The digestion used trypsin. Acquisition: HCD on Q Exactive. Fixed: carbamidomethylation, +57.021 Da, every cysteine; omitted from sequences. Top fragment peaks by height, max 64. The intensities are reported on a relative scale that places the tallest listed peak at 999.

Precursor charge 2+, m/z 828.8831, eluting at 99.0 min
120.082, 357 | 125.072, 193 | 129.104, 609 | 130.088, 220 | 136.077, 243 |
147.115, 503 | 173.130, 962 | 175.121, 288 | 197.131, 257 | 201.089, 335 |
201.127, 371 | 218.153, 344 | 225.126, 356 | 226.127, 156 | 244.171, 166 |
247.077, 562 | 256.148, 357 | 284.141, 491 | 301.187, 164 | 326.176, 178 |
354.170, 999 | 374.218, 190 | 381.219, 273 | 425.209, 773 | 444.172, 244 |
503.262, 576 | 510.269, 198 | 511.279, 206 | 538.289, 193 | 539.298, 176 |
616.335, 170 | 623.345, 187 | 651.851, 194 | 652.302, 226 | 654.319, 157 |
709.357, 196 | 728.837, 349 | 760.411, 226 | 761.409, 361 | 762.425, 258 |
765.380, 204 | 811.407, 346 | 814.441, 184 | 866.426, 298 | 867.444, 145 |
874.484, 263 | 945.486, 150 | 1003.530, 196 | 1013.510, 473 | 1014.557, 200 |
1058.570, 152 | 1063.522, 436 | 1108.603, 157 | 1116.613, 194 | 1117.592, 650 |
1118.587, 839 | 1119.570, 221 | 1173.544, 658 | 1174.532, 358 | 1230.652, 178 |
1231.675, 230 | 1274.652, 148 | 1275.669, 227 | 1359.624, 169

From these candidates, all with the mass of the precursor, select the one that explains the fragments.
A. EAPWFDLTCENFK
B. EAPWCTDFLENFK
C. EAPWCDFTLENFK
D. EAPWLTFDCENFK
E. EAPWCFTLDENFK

E.

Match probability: 99%
Assigned peaks: 147.12: y1; 652.30: y5; 765.38: y6; 866.43: y7; 1013.51: y8; 1173.54: y9; 1359.62: y10; 728.84: y11++; 201.09: b2; 129.10: y1-H2O; 130.09: y1-NH3; 425.21: y7-NH3++; 444.17: int PWC; 120.08: imm. F